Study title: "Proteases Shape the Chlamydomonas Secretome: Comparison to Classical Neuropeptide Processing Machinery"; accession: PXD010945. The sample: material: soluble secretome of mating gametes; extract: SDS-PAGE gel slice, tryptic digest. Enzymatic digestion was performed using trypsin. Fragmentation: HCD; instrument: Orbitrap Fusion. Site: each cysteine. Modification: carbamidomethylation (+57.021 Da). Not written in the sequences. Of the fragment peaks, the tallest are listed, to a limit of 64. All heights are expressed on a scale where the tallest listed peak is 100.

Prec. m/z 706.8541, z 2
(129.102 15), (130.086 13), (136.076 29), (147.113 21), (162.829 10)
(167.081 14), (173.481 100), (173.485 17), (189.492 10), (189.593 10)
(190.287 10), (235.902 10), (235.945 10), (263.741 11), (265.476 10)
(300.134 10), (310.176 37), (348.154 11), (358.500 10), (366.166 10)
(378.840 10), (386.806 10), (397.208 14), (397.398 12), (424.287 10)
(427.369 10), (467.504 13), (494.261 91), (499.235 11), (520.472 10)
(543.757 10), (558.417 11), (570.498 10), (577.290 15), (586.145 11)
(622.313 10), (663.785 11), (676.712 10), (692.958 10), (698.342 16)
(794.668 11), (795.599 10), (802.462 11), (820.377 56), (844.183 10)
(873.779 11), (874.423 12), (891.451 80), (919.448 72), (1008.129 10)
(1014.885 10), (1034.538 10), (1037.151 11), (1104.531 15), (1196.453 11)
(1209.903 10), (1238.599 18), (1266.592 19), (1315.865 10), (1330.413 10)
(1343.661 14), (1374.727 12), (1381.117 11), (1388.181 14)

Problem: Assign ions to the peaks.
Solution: 147.113: y1 | 310.176: y2 | 397.208: y3 | 494.261: y4 | 577.290: b4 | 820.377: b6 | 919.448: b7 | 1266.592: b10 | 129.102: y1-H2O | 130.086: y1-NH3 | 543.757: b9-NH3++ | 891.451: a7 | 1238.599: a10 | 698.342: p-NH3++ | 348.154: PSY internal | 136.076: immonium Y

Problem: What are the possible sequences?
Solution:
1. RCFIENVPSYK (99%)

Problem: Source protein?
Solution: Ferredoxin--NADP reductase, chloroplastic (PETH, P53991), residues 224 to 234; number of other genes with the same peptide: 3.

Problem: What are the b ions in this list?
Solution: b4, b6, b7 and b10.

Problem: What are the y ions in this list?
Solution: y1, y2, y3 and y4.

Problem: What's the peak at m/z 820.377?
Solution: m/z 820.377 is identified as b6, representing the first 6 residues (RCFIEN), charge 1+.